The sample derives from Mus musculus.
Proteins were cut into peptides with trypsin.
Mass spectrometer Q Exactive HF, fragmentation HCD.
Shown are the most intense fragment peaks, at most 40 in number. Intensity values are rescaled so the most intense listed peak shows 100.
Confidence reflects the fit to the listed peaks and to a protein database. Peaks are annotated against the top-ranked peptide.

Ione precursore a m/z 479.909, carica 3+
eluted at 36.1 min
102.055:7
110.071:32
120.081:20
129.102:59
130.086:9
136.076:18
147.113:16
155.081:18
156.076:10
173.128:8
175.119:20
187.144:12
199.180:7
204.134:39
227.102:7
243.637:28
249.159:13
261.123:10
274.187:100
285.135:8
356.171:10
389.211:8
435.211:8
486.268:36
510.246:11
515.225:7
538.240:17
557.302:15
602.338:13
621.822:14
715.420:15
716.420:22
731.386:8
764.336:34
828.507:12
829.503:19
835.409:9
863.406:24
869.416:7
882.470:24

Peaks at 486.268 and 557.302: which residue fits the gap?
Difference 71.034, in line with alanine (A) (residue mass 71.037).

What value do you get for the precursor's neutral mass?
The value is 1436.705 Da, the product of (m/z − 1.00728) and 3.

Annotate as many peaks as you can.
y1 at 175.119; y2 at 274.187; y3 at 389.211; y4 at 486.268; y4 2+ at 243.637; y5 at 557.302; y8 at 882.470; b5-H2O at 538.240; b7-H2O at 764.336; b8-H2O at 863.406; a1 at 102.055; internal-PE at 227.102; internal-FH at 285.135; internal-AFH at 356.171; immonium H at 110.071; immonium F at 120.081

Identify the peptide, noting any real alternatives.
* EAAFHPEVAPDVR [high, 99%]

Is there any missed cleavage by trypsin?
The peptide contains none.

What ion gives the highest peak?
The ion y2 gives the peak at m/z 274.187; it corresponds to the last 2 residues (VR), charge 1+.